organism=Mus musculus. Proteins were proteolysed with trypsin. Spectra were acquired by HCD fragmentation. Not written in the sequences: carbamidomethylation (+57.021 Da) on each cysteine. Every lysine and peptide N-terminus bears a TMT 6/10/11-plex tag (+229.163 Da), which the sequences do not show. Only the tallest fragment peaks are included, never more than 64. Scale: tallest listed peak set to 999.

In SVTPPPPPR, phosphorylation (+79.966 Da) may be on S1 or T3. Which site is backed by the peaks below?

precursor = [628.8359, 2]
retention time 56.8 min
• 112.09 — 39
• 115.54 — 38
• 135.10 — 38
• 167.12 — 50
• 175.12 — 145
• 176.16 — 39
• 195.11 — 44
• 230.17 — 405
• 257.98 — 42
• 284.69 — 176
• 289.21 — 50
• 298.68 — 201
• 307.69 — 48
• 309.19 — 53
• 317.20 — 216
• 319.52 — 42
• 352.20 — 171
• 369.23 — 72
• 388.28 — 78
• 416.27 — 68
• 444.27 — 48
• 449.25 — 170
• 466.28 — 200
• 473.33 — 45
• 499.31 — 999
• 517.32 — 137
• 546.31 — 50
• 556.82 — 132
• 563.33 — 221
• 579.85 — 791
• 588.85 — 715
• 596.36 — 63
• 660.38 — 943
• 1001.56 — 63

Localization to T3 is in line with b(1) at 317.20 and b(2) at 416.27; localization to S1 is not. T3 carries the modification: SVT[+79.9663]PPPPPR.

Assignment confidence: 99%
Ion assignments:
112.09 R-NH3 immonium
167.12 int(PP-CO)
175.12 y(1)
195.11 int(PP)
230.17 cleaved tag
289.21 a(1)
317.20 b(1)
352.20 y(3)-NH3
369.23 y(3)
388.28 a(2)
416.27 b(2)
449.25 y(4)-NH3
466.28 y(4)
499.31 b(3)-H3PO4
546.31 y(5)-NH3
563.33 y(5)
579.85 p-H3PO4(2+)
596.36 b(4)-H3PO4
660.38 y(6)